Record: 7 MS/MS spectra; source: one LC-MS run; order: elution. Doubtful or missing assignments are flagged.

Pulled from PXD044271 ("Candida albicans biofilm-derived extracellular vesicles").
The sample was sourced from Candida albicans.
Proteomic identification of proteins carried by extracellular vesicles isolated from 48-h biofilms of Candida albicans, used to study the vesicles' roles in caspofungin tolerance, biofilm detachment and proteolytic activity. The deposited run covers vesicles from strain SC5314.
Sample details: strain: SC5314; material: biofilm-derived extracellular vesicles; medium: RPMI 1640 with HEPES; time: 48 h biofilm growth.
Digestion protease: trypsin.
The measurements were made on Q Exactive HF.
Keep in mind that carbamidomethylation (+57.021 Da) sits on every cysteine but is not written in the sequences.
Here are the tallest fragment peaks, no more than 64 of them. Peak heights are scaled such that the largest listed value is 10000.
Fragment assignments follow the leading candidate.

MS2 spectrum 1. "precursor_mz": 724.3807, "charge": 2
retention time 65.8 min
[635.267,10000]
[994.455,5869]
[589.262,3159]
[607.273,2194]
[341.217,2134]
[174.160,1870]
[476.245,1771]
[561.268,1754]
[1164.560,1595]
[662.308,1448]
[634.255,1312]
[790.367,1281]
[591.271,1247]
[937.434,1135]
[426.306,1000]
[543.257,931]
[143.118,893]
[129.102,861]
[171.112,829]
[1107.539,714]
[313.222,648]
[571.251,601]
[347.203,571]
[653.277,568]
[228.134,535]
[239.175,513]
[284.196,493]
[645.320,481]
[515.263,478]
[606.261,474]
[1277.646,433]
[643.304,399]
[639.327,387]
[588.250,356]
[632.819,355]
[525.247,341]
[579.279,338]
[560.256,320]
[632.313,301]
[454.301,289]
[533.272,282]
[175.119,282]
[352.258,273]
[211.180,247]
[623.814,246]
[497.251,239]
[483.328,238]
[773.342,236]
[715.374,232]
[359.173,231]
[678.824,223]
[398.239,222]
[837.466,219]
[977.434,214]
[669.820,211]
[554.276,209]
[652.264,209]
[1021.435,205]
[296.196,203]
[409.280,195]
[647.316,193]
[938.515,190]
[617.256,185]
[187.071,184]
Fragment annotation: a2 (143.12) | b2 (171.11) | y1 (175.12) | int GIG (228.13) | b3 (284.20) | a4 (313.22) | b4 (341.22) | y3 (347.20) | a5 (426.31) | b5 (454.30) | y4 (476.25) | y10^2 (554.28) | y5 (591.27) | y12^2 (639.33) | y6 (662.31) | prec-H2O^2 (715.37) | y7-NH3 (773.34) | y7 (790.37) | y8 (937.43) | y9-NH3 (977.43) | y9 (994.46) | y10 (1107.54) | y11 (1164.56) | y12 (1277.65)
Best hit: GILGIGFQAN(+0.98)EATR
Confidence: 99%
Organism: Candida albicans

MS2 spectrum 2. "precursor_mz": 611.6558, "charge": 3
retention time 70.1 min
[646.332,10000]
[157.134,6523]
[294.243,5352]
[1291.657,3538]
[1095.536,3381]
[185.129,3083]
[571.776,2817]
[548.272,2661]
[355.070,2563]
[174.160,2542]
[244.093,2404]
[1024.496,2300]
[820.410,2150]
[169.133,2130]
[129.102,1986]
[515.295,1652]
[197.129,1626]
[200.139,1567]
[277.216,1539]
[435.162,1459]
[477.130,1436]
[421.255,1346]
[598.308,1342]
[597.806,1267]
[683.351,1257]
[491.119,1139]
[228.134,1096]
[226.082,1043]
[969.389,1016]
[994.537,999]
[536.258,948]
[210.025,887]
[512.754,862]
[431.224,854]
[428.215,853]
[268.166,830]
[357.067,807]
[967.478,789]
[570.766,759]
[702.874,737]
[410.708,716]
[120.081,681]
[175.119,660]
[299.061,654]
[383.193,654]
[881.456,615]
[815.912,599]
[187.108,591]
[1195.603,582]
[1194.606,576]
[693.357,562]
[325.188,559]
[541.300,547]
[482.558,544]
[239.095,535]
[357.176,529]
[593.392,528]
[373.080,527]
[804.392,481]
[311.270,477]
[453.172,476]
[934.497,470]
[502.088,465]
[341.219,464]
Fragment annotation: immonium F (120.08) | a2 (157.13) | int PV-CO (169.13) | y1 (175.12) | b2 (185.13) | int PV (197.13) | int NL-CO (200.14) | int EN-H2O (226.08) | int NL (228.13) | int EN (244.09) | int PVA (268.17) | int NLP (325.19) | int IEN (357.18) | y6^2 (410.71) | y3 (421.26) | b4 (428.22) | y8^2 (512.75) | b5 (541.30) | y9^2 (548.27) | y10^2 (597.81) | y10^2 13C (598.31) | y11^2 (646.33) | y5 (683.35) | y12^2 (702.87) | y6 (820.41) | y7 (967.48) | b10-H2O (994.54) | y8 (1024.50) | y9 (1095.54) | y10 (1194.61) | y10 13C (1195.60) | y11 (1291.66)
Best hit: AIENLPVAGFHFDFVR isolated at M+1
Confidence: 99%
Organism: Candida albicans

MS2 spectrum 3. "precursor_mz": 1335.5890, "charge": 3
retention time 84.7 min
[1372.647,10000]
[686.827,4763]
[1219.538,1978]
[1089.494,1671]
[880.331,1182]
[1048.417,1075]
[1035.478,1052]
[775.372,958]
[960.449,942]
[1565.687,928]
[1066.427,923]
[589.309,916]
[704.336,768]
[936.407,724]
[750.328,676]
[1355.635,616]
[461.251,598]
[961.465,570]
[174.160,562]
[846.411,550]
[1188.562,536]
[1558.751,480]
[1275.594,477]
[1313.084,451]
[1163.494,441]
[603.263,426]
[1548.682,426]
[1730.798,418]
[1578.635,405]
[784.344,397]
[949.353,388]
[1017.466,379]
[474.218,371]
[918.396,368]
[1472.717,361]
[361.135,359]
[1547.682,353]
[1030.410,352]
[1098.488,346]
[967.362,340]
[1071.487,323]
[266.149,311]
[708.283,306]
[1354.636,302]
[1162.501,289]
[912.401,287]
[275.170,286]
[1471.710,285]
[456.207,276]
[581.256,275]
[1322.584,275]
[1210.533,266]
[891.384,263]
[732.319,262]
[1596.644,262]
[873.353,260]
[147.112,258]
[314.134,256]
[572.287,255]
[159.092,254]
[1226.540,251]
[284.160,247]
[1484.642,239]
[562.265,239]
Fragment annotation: y1 (147.11) | immonium W (159.09) | int SVP-H2O (266.15) | y2 (275.17) | int SVP (284.16) | int PTD (314.13) | b4 (361.14) | b5-H2O (456.21) | y3 (461.25) | b5 (474.22) | int EFWV (562.27) | y4-NH3 (572.29) | y4 (589.31) | b6 (603.26) | y12^2 (686.83) | y5 (704.34) | b7-H2O (732.32) | b7 (750.33) | y6 (775.37) | y7 (846.41) | b8-H2O (918.40) | b8 (936.41) | y8 (960.45) | b9-H2O (1017.47) | b9 (1035.48) | y9-H2O (1071.49) | y9 (1089.49) | y22-NH3^2 (1162.50) | y10 (1188.56) | y23-H2O^2 (1210.53) | y23^2 (1219.54) | y11 (1275.59) | b12 (1322.58) | y12-H2O (1354.64) | y12-H2O 13C (1355.64) | y12 (1372.65) | y13 (1471.71) | y13 13C (1472.72) | y28^2 (1484.64) | b14-H2O (1547.68) | b14-H2O 13C (1548.68) | y14 (1558.75) | b14 (1565.69) | y16 (1730.80)
Best hit: GSTDIEFWVGETGWPTDGSSYGDSVPSVENAADQWQK isolated at M+2
Confidence: 99%
Organism: Candida albicans

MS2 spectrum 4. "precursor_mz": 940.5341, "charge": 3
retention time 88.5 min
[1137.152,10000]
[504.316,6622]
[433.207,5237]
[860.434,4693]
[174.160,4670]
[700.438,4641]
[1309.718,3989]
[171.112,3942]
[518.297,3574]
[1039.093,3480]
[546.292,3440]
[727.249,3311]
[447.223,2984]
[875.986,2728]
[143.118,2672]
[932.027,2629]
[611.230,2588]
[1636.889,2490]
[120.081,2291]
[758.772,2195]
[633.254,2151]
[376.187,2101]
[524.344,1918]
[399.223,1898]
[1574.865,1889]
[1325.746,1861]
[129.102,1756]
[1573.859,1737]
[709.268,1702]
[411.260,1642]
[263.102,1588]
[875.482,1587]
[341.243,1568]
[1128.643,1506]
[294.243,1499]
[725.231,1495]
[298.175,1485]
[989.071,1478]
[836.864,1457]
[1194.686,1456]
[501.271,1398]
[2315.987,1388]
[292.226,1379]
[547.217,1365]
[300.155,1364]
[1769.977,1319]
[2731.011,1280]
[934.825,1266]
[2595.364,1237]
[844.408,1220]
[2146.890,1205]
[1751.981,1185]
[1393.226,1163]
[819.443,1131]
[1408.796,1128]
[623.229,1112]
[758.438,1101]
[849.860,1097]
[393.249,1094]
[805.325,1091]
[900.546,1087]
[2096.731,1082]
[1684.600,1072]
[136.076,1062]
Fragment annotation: immonium F (120.08) | y1-H2O (129.10) | a2 (143.12) | b2 (171.11) | int FD (263.10) | int PVT (298.18) | int FDL (376.19) | int LPVT (411.26) | b4 (433.21) | y4 (504.32) | a5 (518.30) | int PVTIL (524.34) | b5 (546.29) | y6 (700.44) | y16^2 (875.48) | y16^2 13C (875.99) | y8 (900.55) | y17^2 (932.03) | y19^2 (1039.09) | y21-NH3^2 (1128.64) | y21^2 (1137.15) | y12 (1309.72) | y13 (1408.80) | y15 (1636.89)
Best hit: AVFDLPVTILINNVGQSHSIPVPFLK isolated at M+1
Confidence: 90%
Organism: Candida albicans

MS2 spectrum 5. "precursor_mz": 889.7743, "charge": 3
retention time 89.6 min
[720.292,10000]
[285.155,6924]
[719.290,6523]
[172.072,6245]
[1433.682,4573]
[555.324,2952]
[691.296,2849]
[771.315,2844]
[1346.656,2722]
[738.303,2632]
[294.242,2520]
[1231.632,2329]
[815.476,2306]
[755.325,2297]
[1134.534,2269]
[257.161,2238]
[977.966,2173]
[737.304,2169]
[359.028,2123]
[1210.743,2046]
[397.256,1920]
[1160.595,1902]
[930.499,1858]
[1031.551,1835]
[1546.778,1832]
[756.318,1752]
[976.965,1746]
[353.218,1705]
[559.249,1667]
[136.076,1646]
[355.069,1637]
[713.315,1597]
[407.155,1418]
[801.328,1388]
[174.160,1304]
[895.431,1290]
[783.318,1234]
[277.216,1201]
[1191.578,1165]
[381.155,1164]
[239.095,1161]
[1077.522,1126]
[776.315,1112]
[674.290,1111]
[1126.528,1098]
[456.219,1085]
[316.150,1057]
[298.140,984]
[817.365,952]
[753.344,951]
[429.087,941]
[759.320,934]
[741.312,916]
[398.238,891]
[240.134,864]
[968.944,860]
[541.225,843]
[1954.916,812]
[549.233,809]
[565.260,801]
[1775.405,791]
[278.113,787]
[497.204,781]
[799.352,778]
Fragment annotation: immonium Y (136.08) | b2 (172.07) | a3 (257.16) | b3 (285.16) | int IDS-H2O (298.14) | int IDS (316.15) | y3 (397.26) | b4 (398.24) | int YNE (407.16) | y5 (555.32) | y7 (815.48) | y16^2 (895.43) | y8 (930.50) | y17^2 (976.97) | y9 (1031.55) | y20^2 (1134.53) | y10 (1160.60) | y11 (1231.63) | y12 (1346.66) | y13 (1433.68) | y14 (1546.78)
Best hit: GNLIDSIYNELSDAETDFIGTHLK isolated at M+2
Confidence: 99%
Organism: Candida albicans

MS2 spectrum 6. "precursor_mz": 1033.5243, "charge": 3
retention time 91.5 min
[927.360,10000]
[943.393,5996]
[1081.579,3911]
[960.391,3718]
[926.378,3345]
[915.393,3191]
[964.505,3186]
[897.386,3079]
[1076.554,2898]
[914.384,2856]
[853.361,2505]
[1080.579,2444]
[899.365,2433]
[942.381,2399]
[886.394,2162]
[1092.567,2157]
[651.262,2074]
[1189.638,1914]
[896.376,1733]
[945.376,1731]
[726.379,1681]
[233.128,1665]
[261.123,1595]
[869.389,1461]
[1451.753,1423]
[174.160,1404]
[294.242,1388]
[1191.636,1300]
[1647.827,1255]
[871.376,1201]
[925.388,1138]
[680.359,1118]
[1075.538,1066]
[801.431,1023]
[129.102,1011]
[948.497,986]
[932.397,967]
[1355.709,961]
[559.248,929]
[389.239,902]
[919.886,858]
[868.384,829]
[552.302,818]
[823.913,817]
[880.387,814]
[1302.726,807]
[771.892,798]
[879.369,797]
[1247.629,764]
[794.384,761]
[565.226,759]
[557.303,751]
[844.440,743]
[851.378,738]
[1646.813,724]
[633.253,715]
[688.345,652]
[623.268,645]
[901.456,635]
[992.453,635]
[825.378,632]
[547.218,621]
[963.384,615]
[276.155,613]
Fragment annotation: y1-H2O (129.10) | y2 (276.16) | y3 (389.24) | y4 (552.30) | y5 (680.36) | int PIGYWA (688.35) | y12^2 (726.38) | b7 (801.43) | b8 (948.50) | y8 (964.51) | y18^2 (1075.54) | b9 (1076.55) | y9 (1092.57) | b10 (1189.64) | y10 (1191.64) | b11 (1302.73) | y12 (1451.75) | b14 (1646.81) | b14 13C (1647.83)
Best hit: IPIGYWAFQLLDNDPYVQGQVQYLEK isolated at M+1
Confidence: 70%
Other contenders: IPIGYWAFQLLDN(+0.98)DPYVQGQVQYLEK (25%)
A deamidated peptide is hard to tell from a heavier isotope of the unmodified one.
Organism: Candida albicans

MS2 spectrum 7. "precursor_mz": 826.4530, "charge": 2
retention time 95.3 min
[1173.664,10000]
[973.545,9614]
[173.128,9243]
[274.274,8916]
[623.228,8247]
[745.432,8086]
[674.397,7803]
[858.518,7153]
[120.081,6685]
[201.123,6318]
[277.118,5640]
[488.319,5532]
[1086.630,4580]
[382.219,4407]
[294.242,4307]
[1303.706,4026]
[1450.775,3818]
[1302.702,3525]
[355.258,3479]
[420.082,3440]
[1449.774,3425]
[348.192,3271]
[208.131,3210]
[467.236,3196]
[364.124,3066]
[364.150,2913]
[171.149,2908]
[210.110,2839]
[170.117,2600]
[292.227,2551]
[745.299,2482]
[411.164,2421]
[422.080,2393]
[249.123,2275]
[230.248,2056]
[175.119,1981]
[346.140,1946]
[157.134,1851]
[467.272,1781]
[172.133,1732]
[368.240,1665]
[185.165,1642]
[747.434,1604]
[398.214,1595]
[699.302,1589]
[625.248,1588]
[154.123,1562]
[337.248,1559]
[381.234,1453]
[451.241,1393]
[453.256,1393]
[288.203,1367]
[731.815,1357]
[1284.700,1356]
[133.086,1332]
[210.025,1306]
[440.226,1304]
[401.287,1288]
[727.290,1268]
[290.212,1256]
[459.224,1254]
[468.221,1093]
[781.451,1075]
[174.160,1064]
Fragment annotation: immonium F (120.08) | a2 (173.13) | y1 (175.12) | b2 (201.12) | int FE-CO (249.12) | int FE (277.12) | y2 (288.20) | int FES-H2O (346.14) | b3 (348.19) | int FES (364.15) | y3 (401.29) | b4-H2O (459.22) | y4 (488.32) | y5 (674.40) | y6 (745.43) | y7 (858.52) | y8 (973.55) | y9 (1086.63) | y10 (1173.66) | y11-H2O (1284.70) | y11 (1302.70) | y11 13C (1303.71) | y12 (1449.77) | y12 13C (1450.78)
Best hit: SIFESLDLAWSLLR isolated at M+2
Confidence: 99%
Organism: Candida albicans